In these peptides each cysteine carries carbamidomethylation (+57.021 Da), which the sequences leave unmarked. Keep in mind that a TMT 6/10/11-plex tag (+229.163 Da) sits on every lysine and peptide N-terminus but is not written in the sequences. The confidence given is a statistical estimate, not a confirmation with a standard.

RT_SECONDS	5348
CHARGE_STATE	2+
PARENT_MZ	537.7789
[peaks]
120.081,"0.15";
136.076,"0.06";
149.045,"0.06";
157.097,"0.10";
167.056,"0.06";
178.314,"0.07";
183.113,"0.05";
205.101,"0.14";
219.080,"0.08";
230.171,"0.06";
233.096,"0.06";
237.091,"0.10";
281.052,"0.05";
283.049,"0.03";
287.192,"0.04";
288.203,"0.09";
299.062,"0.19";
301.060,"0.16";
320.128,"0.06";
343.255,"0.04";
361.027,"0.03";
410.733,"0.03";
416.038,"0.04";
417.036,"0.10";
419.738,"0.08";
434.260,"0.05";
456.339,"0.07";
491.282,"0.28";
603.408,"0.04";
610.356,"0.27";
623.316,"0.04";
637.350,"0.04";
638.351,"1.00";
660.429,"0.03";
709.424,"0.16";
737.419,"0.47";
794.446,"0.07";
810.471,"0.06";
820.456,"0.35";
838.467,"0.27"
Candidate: GFGFVTMS
Chance of being right: 99%
Elemental formula: C47[13C]4H76N9[15N]O13S | Precursor mass error: +1.3 ppm | Matched intensity: 70% | Precursor neutral mass: 1073.543 Da | Order not shown by the fragments: M7-S8
Ion assignments:
- 120.081: Imm-F
- 205.101: internal-TM-CO
- 219.080: y(2)-H2O+
- 230.171: cleaved tag
- 233.096: internal-TM
- 237.091: y(2)+
- 287.192: b(1)+
- 320.128: y(3)-H2O+
- 434.260: b(2)+
- 491.282: b(3)+
- 610.356: a(4)+
- 638.351: b(4)+
- 709.424: a(5)+
- 737.419: b(5)+
- 810.471: a(6)+
- 820.456: b(6)-H2O+
- 838.467: b(6)+

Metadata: The sample was prepared from Arabidopsis thaliana. The study asks how the phytochromobilin synthase gene HY2 takes part in the salt stress response of Arabidopsis. Seedlings of wild type (Col-4) and the hy2 mutant were treated with 200 mM NaCl or water (mock) for 5 h. Proteins were compared by TMT6-labelled quantitative proteomics with peptide pre-fractionation. Seedlings lysed in urea/SDS buffer, FASP digestion, TMT6 labelling, offline pre-fractionation on Ultimate 3000, nano-LC-MS/MS on Orbitrap Fusion Lumos with EASY-nLC; Proteome Discoverer 2.1 and Scaffold Q+. Experimental condition: strain: Col-4; material: seedlings; genotype: wild type; medium: half-strength Murashige and Skoog, 1% sucrose, agar; fraction: 5. The digesting enzyme was trypsin. Acquired on Orbitrap Fusion Lumos with HCD.